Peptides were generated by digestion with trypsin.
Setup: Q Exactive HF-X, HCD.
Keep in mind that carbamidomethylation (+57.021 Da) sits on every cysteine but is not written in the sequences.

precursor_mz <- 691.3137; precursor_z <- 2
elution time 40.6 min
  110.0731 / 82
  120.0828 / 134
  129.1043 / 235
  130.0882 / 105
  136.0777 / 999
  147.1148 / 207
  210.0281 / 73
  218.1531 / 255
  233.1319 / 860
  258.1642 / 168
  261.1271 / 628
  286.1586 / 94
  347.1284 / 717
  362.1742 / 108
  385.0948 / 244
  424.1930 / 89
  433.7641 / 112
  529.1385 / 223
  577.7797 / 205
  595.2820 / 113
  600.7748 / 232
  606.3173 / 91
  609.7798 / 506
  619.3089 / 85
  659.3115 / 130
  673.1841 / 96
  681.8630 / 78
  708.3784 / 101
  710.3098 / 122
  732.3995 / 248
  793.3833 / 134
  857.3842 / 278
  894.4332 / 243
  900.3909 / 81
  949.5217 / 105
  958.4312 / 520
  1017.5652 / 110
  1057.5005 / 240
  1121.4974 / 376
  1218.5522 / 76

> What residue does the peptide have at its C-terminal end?
Lysine, i.e. K.

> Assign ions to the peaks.
y1 +K = 147.1148, y2 +A = 218.1531, y5 +M(+15.99)TE = 595.2820, y6 +D = 710.3098, y7 +F = 857.3842, y8 +T = 958.4312, y9 +Y = 1121.4974, y10 +P = 1218.5522, y10++ = 609.7798, b2 +YP = 261.1271, b3 +Y = 424.1930, y1-H2O = 129.1043, y1-NH3 = 130.0882, y7-CH4SO = 793.3833, y8-CH4SO = 894.4332, y9-CH4SO = 1057.5005, y10-CH4SO++ = 577.7797, y10-H2O++ = 600.7748, a2 = 233.1319, precursor-CH4SO++ = 659.3115, internal PYT = 362.1742, imm. F = 120.0828, imm. Y = 136.0777

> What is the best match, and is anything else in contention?
YPYTFDM(+15.99)TEAK
Match confidence: high, 99%

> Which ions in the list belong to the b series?
b2 and b3.